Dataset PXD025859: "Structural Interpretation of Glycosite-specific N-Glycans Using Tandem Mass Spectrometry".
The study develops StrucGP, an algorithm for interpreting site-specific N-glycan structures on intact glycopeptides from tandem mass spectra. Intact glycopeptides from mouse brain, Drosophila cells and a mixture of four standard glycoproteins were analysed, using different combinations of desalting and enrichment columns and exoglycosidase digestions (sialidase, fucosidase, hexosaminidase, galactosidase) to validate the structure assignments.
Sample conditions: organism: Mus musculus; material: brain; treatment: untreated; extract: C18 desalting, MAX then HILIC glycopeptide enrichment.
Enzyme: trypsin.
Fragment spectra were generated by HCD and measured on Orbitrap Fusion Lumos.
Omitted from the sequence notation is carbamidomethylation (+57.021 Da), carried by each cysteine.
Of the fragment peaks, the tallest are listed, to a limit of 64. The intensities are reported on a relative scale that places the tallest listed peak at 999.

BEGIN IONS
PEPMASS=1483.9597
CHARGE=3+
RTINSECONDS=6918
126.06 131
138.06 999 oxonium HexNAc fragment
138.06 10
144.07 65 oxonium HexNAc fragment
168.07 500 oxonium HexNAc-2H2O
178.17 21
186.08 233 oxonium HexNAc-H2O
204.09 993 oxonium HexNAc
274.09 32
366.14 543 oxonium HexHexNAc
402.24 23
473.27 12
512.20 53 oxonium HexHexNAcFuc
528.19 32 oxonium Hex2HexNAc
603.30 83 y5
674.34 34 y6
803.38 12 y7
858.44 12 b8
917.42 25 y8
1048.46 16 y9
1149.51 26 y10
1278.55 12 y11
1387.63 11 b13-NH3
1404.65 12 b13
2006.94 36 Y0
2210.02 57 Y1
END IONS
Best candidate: AVISMLNETMNEAPEETK, glycosylated (about 2442 Da of glycan, composition uncertain), taking the precursor as the M+1 isotope peak
How sure: 90%
Neutral mass: 4448.857 Da